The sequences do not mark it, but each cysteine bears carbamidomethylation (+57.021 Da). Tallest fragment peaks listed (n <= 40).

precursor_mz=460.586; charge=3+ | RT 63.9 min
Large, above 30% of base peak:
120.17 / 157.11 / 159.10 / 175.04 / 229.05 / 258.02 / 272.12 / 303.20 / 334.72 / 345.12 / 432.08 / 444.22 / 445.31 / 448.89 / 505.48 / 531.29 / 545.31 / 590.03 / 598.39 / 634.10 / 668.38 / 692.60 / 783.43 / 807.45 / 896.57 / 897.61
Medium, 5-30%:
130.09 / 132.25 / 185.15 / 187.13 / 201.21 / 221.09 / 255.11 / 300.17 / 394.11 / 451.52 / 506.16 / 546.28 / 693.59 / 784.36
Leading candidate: LAWLLDHVEGAR
Match probability: 0.99
Molecular formula: C63H98N18O17
Monoisotopic mass: 1378.7357 Da
Share of listed intensity explained: 51%
Backbone bonds with an ion: 9 of 11
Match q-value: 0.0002
Source protein: Glycerol kinase (glpK, A9W8T7)
Taxon: Methylorubrum extorquens
Peak labels: 157.11: a2 or y1-H2O, 159.10: immonium W, 175.04: y1, 185.15: b2, 303.20: y3, 334.72: y6++, 448.89: y8++, 505.48: y9++, 531.29: y5, 598.39: y10++, 634.10: y11++, 668.38: y6, 783.43: y7, 784.36: y7 isotope, 896.57: y8, 897.61: y8 isotope

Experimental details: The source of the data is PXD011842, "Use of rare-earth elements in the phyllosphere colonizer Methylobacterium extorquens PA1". Organism(s): Methylorubrum extorquens PA1. Sample details: strain: PA1; material: bacterial cells. Peptides were produced with trypsin as the protease. Fragmentation: HCD; instrument: Orbitrap Fusion. Low-resolution MS/MS; allow 0.5 m/z on fragment masses.